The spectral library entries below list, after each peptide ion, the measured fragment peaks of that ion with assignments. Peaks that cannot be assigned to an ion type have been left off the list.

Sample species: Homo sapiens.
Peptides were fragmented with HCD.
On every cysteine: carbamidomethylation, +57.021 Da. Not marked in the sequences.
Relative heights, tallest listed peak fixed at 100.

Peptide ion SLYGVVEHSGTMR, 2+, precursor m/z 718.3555
1. 136.076, 22 Imm-Y
2. 173.129, 23 a2
3. 175.119, 3 y1
4. 201.123, 18 b2
5. 364.187, 3 b3
6. 403.203, 6 b4-18
7. 421.210, 25 b4
8. 458.717, 4 y8^2+
9. 464.231, 7 y4
10. 492.282, 16 a5
11. 502.266, 8 b5-18
12. 508.257, 6 y9^2+
13. 520.280, 26 b5
14. 536.764, 35 y10^2+
15. 551.263, 27 y5
16. 618.297, 100 y11^2+
17. 688.324, 41 y6
18. 709.343, 25 prec-18^2+
19. 748.386, 4 b7
20. 817.365, 57 y7
21. 885.447, 15 b8
22. 916.431, 92 y8
23. 1015.503, 13 y9
24. 1072.529, 33 y10
25. 1235.582, 18 y11
Chance of being right: 99%